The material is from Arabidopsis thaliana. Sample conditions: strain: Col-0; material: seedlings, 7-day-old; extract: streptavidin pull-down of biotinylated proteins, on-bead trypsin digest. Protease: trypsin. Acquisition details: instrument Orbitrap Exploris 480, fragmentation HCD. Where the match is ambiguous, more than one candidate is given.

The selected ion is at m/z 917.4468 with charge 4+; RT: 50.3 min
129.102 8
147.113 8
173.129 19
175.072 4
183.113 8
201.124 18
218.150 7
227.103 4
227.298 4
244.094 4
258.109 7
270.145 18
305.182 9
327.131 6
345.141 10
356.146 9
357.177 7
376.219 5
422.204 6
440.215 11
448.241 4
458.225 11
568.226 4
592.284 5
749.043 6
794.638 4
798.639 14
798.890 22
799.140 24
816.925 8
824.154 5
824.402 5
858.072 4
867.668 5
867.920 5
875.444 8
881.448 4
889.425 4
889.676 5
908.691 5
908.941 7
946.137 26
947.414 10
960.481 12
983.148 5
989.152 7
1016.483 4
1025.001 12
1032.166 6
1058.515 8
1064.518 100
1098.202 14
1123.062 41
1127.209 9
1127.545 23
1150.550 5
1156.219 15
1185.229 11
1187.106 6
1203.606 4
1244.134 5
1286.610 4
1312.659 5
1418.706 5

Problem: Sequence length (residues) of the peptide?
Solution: It contains 35 residues.

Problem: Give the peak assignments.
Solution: 147.113 = y1 | 218.150 = y2 | 305.182 = y3 | 376.219 = y4 | 1203.606 = y12 | 816.925 = y16^2 | 881.448 = y17^2 | 960.481 = y19^2 | 1025.001 = y20^2 | 1123.062 = y22^2 | 749.043 = y22^3 | 1187.106 = y23^2 | 1244.134 = y24^2 | 1312.659 = y25^2 | 875.444 = y25^3 | 1418.706 = y27^2 | 946.137 = y27^3 | 989.152 = y28^3 | 1032.166 = y29^3 | 1064.518 = y30^3 | 1098.202 = y31^3 | 1127.209 = y32^3 | 1156.219 = y33^3 | 1185.229 = y34^3 | 201.124 = b2 | 1016.483 = b29^3 | 1150.550 = b33^3 | 129.102 = y1-H2O | 183.113 = b2-H2O | 270.145 = b3-H2O | 357.177 = b4-H2O | 458.225 = b5-H2O | 173.129 = a2 | 175.072 = internal SS | 227.103 = internal PE | 356.146 = internal PEE | 568.226 = internal PEEPD | 592.284 = internal PDHNK | 1127.545 = y32^3 M+1

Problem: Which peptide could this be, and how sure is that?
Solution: LSSSTPEEPDHNKPVEGTETATRPATNAELMASAK
Probability correct: 0.99

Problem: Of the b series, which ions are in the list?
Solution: b2, b29 and b33.